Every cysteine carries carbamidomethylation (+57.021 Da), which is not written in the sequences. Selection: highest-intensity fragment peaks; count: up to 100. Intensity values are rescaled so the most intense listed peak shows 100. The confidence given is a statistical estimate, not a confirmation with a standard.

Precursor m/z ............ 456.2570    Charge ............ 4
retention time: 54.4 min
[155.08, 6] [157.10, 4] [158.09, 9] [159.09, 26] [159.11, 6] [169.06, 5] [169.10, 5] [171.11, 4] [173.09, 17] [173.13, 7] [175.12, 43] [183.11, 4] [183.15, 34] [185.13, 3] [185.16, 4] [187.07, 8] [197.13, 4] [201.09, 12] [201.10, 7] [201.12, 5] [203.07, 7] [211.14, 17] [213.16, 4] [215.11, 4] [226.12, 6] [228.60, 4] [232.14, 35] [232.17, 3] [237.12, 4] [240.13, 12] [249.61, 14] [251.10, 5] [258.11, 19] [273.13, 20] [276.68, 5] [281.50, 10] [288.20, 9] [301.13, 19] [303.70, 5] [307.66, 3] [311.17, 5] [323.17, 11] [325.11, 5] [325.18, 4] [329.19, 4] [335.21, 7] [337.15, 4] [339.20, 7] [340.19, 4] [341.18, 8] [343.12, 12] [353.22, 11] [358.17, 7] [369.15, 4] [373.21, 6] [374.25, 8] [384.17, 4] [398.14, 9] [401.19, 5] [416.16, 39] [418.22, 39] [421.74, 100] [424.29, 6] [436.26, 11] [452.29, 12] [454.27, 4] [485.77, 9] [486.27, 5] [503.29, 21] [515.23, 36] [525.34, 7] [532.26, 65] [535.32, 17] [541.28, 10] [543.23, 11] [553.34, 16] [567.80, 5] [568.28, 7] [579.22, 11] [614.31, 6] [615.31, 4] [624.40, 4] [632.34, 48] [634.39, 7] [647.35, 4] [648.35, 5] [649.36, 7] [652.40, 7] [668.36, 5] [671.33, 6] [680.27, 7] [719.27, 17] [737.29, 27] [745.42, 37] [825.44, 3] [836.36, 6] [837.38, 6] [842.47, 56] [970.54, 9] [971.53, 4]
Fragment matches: 175.12 is y(1) +R; 374.25 is y(3) +AK; 503.29 is y(4) +E; 632.34 is y(5) +E; 745.42 is y(6) +L; 373.21 is y(6)^2; 842.47 is y(7) +P; 421.74 is y(7)^2; 281.50 is y(7)^3; 485.77 is y(9)^2 +GA; 240.13 is b(2) +[-18.0106]-EK; 353.22 is b(3) +L; 452.29 is b(4) +V; 553.34 is b(5) +T; 652.40 is b(6) +V; 158.09 is y(1)-NH3; 486.27 is y(4)-NH3; 615.31 is y(5)-NH3; 307.66 is y(5)-H2O^2; 825.44 is y(7)-NH3; 541.28 is y(10)-H2O^2; 335.21 is b(3)-H2O; 535.32 is b(5)-H2O; 634.39 is b(6)-H2O; 424.29 is a(4); 525.34 is a(5); 226.12 is int GAP; 258.11 is int AEG; 339.20 is int GAPL; 340.19 is int PLE; 668.36 is int PLEEAK
Interpretation: [-18.0106]-EKLVTVAEGAPLEEAKR (fair)
Neutral mass: 1820.999 Da

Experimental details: The biological source of the sample is Cupriavidus metallidurans CH34. Sample conditions: medium: Tris-buffered mineral salt medium with sodium gluconate. Proteolysis: trypsin. MS2 spectra: HCD, acquired on Orbitrap Exploris 480.